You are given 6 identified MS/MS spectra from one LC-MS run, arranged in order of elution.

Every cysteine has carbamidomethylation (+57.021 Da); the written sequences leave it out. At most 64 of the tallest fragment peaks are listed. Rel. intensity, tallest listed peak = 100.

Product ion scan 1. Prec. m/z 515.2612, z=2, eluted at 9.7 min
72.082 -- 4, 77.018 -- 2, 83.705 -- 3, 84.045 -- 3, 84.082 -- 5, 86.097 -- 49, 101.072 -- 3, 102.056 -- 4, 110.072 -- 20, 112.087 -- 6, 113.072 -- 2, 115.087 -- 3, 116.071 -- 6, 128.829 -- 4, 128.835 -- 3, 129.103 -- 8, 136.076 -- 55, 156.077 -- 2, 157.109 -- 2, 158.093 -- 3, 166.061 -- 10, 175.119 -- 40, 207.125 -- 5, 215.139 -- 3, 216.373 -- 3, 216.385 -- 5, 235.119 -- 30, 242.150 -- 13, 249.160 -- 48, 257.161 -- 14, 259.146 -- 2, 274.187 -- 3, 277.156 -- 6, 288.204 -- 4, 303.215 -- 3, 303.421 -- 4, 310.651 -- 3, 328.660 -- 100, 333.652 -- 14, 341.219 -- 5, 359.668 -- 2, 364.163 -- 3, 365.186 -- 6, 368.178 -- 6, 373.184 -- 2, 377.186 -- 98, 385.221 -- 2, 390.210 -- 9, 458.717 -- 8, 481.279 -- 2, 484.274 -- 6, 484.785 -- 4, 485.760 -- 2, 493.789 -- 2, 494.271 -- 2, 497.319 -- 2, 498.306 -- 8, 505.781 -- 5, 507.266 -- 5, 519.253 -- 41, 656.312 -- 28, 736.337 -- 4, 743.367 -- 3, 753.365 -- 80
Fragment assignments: 175.12 [y1+ +R] | 390.21 [y3+ +NT] | 519.25 [y4+ +E] | 656.31 [y5+ +H] | 328.66 [y5++] | 753.37 [y6+ +P] | 377.19 [y6++] | 458.72 [y7++ +Y] | 277.16 [b2+ +IY] | 157.11 [y1-H2O+] | 158.09 [y1-NH3+] | 373.18 [y3-NH3+] | 368.18 [y6-H2O++] | 259.15 [b2-H2O+] | 736.34 [b6-H2O+] | 249.16 [a2+] | 207.13 [PH-CO internal] | 235.12 [PH internal] | 364.16 [PHE internal] | 84.05 [immonium E-H2O] | 86.10 [immonium L/I] | 102.06 [immonium E] | 110.07 [immonium H] | 112.09 [immonium R-NH3] | 136.08 [immonium Y]
Assignment: IYPHENTR
Match confidence: 0.99
Other candidates: none
PTMs: none | Calculated monoisotopic mass: 1028.5039 Da | Mass error: +3.8 ppm | Bond coverage: 6 of 7 | Residues whose order the peaks leave open: N6-T7

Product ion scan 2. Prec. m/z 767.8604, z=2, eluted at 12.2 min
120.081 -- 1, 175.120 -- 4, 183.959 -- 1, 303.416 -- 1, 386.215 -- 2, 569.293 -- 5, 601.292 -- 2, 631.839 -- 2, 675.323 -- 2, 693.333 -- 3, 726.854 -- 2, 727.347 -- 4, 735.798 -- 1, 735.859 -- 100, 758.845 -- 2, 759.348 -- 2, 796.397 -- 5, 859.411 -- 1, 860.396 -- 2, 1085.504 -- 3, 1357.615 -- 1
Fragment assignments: 175.12 [y1+ +R] | 860.40 [y7+] | 601.29 [y10++ +GQR] | 675.32 [b6+] | 859.41 [b8+ +PS] | 1085.50 [b10+ +PE] | 386.22 [y3-CH4SO+] | 796.40 [y7-CH4SO+] | 569.29 [y10-CH4SO++] | 735.86 [precursor-CH4SO++] | 759.35 [precursor-NH3++] | 120.08 [immonium F]
Assignment: FGEGQRPSPEQM[Oxidation]R
Match confidence: 0.90
Other candidates: none
PTMs: oxidation on M12 | Calculated monoisotopic mass: 1533.6994 Da | Mass error: +4.4 ppm | Bond coverage: 5 of 12 | Residues whose order the peaks leave open: F1-E3, G4-R6, P7-S8, P9-E10, Q11-M12

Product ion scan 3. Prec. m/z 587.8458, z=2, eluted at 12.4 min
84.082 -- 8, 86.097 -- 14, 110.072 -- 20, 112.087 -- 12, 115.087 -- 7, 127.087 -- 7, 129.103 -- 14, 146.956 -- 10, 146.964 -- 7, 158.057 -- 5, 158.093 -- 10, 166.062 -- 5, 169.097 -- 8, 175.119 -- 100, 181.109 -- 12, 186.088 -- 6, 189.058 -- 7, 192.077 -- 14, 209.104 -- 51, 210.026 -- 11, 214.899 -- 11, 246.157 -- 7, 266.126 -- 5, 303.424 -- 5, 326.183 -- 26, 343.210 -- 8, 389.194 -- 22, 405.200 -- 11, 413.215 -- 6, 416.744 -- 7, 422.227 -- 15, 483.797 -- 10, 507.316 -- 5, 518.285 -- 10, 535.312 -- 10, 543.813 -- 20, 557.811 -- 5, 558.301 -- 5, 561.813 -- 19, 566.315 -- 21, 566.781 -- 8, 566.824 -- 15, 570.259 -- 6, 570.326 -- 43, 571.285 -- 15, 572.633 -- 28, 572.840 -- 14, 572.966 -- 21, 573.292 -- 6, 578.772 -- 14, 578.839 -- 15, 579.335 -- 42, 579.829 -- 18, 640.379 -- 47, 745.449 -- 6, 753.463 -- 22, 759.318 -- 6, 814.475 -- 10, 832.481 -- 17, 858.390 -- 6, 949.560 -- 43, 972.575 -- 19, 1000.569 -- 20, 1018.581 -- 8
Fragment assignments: 175.12 [y1+ +R] | 246.16 [y2+ +A] | 343.21 [y3+ +P] | 640.38 [y6+ +PLS] | 753.46 [y7+ +I] | 483.80 [y9++ +GR] | 209.10 [b2+ +AH] | 266.13 [b3+ +G] | 422.23 [b4+ +R] | 535.31 [b5+ +I] | 745.45 [b7+ +PL] | 832.48 [b8+ +S] | 416.74 [b8++] | 1000.57 [b10+ +PA] | 158.09 [y1-NH3+] | 326.18 [y3-NH3+] | 413.22 [y4-NH3+] | 949.56 [y9-NH3+] | 543.81 [y10-NH3++] | 405.20 [b4-NH3+] | 518.29 [b5-NH3+] | 814.48 [b8-H2O+] | 181.11 [a2+] | 507.32 [a5+] | 972.58 [a10+] | 578.84 [precursor-H2O++] | 579.34 [precursor-NH3++] | 169.10 [PA internal] | 86.10 [immonium L/I] | 110.07 [immonium H] | 112.09 [immonium R-NH3]
Assignment: AHGRIPLSPAR
Match confidence: 0.99
Other candidates: none
PTMs: none | Calculated monoisotopic mass: 1173.6731 Da | Mass error: +3.4 ppm | Bond coverage: 8 of 10 | Residues whose order the peaks leave open: A1-H2, P6-L7

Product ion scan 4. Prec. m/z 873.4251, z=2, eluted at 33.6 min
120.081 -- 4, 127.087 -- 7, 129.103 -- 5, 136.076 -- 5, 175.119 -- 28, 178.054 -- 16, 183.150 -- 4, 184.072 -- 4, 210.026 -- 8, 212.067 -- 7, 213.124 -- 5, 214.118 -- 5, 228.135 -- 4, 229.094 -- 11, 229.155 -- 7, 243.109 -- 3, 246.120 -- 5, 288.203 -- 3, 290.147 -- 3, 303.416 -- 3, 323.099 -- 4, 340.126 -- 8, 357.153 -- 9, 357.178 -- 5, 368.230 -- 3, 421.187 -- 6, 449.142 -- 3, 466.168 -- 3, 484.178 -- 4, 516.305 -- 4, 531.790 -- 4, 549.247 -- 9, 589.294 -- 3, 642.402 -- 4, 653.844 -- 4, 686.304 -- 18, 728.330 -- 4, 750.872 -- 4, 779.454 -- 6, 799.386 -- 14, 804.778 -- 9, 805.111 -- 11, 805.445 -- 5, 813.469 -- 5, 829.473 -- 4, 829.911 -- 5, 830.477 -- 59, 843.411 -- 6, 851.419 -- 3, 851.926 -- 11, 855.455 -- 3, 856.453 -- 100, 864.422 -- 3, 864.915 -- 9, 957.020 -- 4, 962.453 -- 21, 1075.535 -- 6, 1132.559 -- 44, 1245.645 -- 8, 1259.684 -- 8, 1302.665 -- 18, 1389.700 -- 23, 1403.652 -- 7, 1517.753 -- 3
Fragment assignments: 175.12 [y1+ +R] | 290.15 [y2+ +D] | 421.19 [y3+ +M] | 549.25 [y4+ +Q] | 686.30 [y5+ +H] | 799.39 [y6+ +L] | 962.45 [y7+ +Y] | 1075.54 [y8+ +L] | 1132.56 [y9+ +G] | 1245.65 [y10+ +I] | 1302.67 [y11+ +G] | 1389.70 [y12+ +S] | 1517.75 [y13+ +Q] | 229.09 [b2+ +NN] | 357.15 [b3+ +Q] | 750.87 [y13-NH3++] | 212.07 [b2-NH3+] | 340.13 [b3-NH3+] | 484.18 [b5-NH3+] | 864.42 [precursor-H2O++] | 864.92 [precursor-NH3++] | 228.14 [GIG internal] | 243.11 [NQ internal] | 136.08 [immonium Y]
Assignment: NNQSGIGLYLHQMDR
Match confidence: 0.99
Other candidates: none
PTMs: none | Calculated monoisotopic mass: 1744.8315 Da | Mass error: +2.4 ppm | Bond coverage: 13 of 14 | Residues whose order the peaks leave open: none

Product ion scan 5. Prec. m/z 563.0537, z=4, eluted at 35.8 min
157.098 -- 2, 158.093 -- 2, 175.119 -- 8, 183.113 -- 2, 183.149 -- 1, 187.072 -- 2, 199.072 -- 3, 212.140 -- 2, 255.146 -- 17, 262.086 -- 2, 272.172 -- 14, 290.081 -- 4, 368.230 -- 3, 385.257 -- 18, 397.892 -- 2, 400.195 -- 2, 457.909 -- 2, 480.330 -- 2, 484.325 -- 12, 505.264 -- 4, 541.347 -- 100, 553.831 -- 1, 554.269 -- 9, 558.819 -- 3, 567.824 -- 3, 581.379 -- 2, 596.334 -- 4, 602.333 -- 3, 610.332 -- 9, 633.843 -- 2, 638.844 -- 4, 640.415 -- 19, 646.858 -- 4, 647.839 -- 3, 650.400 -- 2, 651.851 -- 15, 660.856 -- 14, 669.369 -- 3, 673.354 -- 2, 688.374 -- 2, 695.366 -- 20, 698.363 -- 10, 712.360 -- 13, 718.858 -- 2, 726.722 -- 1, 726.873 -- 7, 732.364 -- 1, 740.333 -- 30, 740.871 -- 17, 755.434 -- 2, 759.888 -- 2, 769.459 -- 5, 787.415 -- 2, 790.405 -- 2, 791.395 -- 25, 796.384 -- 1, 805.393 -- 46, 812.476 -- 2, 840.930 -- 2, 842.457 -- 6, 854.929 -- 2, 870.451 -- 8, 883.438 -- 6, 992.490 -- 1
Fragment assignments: 175.12 [y1+ +R] | 272.17 [y2+ +P] | 385.26 [y3+ +L] | 484.33 [y4+ +V] | 541.35 [y5+ +G] | 640.42 [y6+ +V] | 769.46 [y7+ +E] | 755.43 [y13++] | 669.37 [y18+++] | 688.37 [y19+++ +G] | 726.72 [y20+++ +D] | 187.07 [b2+ +AD] | 400.20 [b4+ +GR] | 554.27 [b6+ +GP] | 740.33 [b8+ +AD] | 505.26 [b10++ +IR] | 610.33 [b12++ +PI] | 660.86 [b13++ +T] | 740.87 [b14++ +C] | 805.39 [b15++ +E] | 854.93 [b16++ +V] | 883.44 [b17++ +G] | 158.09 [y1-NH3+] | 255.15 [y2-NH3+] | 368.23 [y3-NH3+] | 992.49 [b10-NH3+] | 651.85 [b13-H2O++] | 732.36 [b14-NH3++] | 796.38 [b15-H2O++] | 157.10 [VG internal] | 262.09 [TC internal] | 290.08 [CE internal] | 480.33 [IRPI internal]
Assignment: ADGRGPADIRPITCEVGVLPR
Match confidence: 0.99
Other candidates: none
PTMs: only the fixed ones | Calculated monoisotopic mass: 2248.1746 Da | Mass error: +4.9 ppm | Bond coverage: 16 of 20 | Residues whose order the peaks leave open: G5-P6, A7-D8, I9-R10, P11-I12

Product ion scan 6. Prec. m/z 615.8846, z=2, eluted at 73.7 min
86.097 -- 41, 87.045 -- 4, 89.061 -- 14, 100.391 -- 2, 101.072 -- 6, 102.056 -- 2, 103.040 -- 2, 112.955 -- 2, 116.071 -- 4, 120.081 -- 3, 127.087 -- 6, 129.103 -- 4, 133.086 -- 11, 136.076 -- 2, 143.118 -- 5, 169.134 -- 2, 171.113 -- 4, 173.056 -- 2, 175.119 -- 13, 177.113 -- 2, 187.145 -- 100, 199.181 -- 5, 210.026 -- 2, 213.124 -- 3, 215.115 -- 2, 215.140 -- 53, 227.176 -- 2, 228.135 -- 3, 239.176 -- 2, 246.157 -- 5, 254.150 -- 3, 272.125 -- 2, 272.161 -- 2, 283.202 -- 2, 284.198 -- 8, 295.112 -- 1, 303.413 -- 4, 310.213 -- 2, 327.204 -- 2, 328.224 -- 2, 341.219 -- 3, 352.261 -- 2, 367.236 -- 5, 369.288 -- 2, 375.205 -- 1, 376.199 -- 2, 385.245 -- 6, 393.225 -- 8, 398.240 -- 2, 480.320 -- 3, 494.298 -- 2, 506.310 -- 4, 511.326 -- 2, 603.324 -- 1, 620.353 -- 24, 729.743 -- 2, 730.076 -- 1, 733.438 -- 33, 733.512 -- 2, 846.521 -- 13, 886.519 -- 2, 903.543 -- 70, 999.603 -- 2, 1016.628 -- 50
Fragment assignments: 175.12 [y1+ +R] | 246.16 [y2+ +A] | 393.23 [y3+ +F] | 506.31 [y4+ +L] | 620.35 [y5+ +N] | 733.44 [y6+ +L] | 846.52 [y7+ +L] | 903.54 [y8+ +G] | 1016.63 [y9+ +L] | 215.14 [b2+ +TL] | 328.22 [b3+ +L] | 385.25 [b4+ +G] | 376.20 [y3-NH3+] | 603.32 [y5-NH3+] | 886.52 [y8-NH3+] | 999.60 [y9-NH3+] | 310.21 [b3-H2O+] | 367.24 [b4-H2O+] | 480.32 [b5-H2O+] | 187.15 [a2+] | 143.12 [LG-CO internal] | 171.11 [LG internal] | 199.18 [LL-CO internal] | 227.18 [LL internal] | 228.14 [LN internal] | 284.20 [LLG internal] | 341.22 [LLN internal] | 375.21 [NLF internal] | 398.24 [GLLN internal] | 86.10 [immonium L/I] | 120.08 [immonium F]
Assignment: TLLGLLNLFAR
Match confidence: 0.99
Other candidates: none
PTMs: none | Calculated monoisotopic mass: 1229.7496 Da | Mass error: +4.1 ppm | Bond coverage: 9 of 10 | Residues whose order the peaks leave open: T1-L2

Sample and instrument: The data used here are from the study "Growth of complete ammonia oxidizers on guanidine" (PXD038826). Sampled organism(s): Candidatus Nitrospira inopinata. The proteins were cleaved with trypsin. Mass spectrometer: Q Exactive HF. Fragmentation method: HCD.